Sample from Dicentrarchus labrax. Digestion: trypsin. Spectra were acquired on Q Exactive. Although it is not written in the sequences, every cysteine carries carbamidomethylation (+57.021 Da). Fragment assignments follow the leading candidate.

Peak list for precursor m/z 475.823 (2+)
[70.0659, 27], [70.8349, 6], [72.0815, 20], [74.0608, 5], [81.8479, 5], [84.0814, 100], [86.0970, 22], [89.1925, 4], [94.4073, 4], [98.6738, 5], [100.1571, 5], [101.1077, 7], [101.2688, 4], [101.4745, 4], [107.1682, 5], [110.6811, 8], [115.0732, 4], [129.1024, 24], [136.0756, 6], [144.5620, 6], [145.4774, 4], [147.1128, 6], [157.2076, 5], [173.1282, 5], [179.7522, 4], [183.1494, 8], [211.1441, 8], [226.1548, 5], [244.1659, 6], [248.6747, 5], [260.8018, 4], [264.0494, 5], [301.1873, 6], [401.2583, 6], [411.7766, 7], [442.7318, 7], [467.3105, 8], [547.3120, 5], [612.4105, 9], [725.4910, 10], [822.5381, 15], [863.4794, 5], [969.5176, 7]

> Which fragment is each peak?
70.0659 imm. P
72.0815 imm. V
84.0814 imm. K-NH3
86.0970 imm. L/I
101.1077 a1
129.1024 y1-H2O
147.1128 y1
226.1548 b2
244.1659 y2
301.1873 y3
411.7766 y8²⁺
467.3105 p-NH3²⁺
612.4105 y6
725.4910 y7
822.5381 y8

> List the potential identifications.
KPLIVVGPK - high

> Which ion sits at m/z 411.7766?
At m/z 411.7766: y8²⁺, corresponding to the last 8 residues (PLIVVGPK), charge 2+.

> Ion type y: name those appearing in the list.
y1, y2, y3, y6, y7 and y8.

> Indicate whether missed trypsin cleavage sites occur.
It has none.